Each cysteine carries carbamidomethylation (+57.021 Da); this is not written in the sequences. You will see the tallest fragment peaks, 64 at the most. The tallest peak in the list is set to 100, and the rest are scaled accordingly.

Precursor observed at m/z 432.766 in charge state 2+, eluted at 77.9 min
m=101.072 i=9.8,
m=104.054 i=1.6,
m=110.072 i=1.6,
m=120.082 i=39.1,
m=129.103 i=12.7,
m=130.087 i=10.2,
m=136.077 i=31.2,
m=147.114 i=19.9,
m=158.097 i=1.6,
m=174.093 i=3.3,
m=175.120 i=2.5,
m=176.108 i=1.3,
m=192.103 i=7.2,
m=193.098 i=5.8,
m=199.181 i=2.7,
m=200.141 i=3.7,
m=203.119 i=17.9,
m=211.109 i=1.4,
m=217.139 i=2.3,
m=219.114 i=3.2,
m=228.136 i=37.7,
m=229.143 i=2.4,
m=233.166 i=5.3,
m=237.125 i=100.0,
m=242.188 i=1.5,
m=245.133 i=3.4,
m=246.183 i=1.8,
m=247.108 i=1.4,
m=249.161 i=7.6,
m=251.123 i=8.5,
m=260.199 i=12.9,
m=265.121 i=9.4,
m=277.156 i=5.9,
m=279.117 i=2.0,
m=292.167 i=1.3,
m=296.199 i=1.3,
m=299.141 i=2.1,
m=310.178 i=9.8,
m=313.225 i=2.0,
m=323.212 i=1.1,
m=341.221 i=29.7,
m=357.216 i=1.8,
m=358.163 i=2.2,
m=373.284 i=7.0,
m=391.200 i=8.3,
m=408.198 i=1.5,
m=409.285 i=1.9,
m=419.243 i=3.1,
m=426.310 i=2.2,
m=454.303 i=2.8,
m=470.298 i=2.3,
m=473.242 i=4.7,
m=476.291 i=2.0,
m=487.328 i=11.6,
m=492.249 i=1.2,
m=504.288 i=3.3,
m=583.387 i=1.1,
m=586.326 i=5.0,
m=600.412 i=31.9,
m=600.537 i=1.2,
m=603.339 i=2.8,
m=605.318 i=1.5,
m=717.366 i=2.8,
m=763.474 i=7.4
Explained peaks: 129.10 (y1-H2O), 130.09 (y1-NH3), 136.08 (Y immonium), 147.11 (y1), 200.14 (int(LN-CO)), 228.14 (int(LN)), 237.13 (a2), 242.19 (y2-H2O), 247.11 (b2-H2O), 249.16 (int(YL-CO)), 260.20 (y2), 265.12 (b2), 277.16 (int(YL)), 341.22 (int(LNL)), 373.28 (y3), 391.20 (int(YLN)), 454.30 (int(LNLI)), 470.30 (y4-NH3), 487.33 (y4), 492.25 (b4), 504.29 (int(YLNL)), 583.39 (y5-NH3), 600.41 (y5), 763.47 (y6)
Leading candidate: TYLNLIK
Match confidence: firm
Calculated monoisotopic mass: 863.5117 Da
Bonds covered: 6 of 6
Residues whose order the peaks leave open: none

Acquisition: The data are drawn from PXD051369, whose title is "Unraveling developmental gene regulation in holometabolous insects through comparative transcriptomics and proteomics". This one is from Bombyx mori. Conditions of this sample: material: whole animal; time: egg, freshly laid (white); stage: egg. Proteins were proteolysed with trypsin. The peptide ions were fragmented by HCD; the mass spectrometer was Orbitrap Exploris 480.